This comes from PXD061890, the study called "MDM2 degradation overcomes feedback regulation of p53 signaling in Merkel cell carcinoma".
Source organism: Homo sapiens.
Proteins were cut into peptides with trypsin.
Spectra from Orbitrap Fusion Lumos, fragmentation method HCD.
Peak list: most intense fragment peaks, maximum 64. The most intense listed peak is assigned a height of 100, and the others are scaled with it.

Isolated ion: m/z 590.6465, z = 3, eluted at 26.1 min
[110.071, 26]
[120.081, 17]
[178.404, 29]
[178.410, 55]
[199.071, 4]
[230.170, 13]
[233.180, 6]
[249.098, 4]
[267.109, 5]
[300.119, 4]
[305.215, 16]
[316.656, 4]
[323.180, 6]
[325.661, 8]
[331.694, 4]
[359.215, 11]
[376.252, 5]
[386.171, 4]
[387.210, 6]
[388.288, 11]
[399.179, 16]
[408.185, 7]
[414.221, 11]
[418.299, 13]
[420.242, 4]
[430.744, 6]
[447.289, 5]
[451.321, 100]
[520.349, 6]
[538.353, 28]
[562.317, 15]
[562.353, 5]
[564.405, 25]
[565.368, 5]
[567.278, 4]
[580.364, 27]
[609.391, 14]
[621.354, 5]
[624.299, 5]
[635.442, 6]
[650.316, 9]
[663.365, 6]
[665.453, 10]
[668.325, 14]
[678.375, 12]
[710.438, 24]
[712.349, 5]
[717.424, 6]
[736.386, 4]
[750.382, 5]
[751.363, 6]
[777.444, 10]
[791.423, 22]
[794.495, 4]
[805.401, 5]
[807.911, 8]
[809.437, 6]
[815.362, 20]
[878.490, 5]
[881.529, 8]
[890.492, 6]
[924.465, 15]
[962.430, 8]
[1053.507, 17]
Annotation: y1 (451.321) | y2 (580.364) | H immonium (110.071) | b4-H2O (791.423) | F immonium (120.081) | b6 (1053.507) | whole tag (305.215) | b5 (924.465) | b1 (418.299) | y3++ (359.215) | b4 (809.437) | y3 (717.424) | b2 (565.368) | y2-H2O (562.353)
Leading candidate: [+304.2071]-LFEDDEHEK[+304.2071]
Confidence: confident, 99%
Monoisotopic mass: 1768.9129 Da | Intensity explained: 36% | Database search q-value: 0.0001
Likely interfering peptide: [+304.2071]-AADTQVSETLK[+304.2071], 3+, precursor 591.01. Ions: b2 (447.289) | b3 (562.317) | y2 (564.405) | b4 (663.365) | y3 (665.453) | y4 (794.495) | y5 (881.529) | b6 (890.492)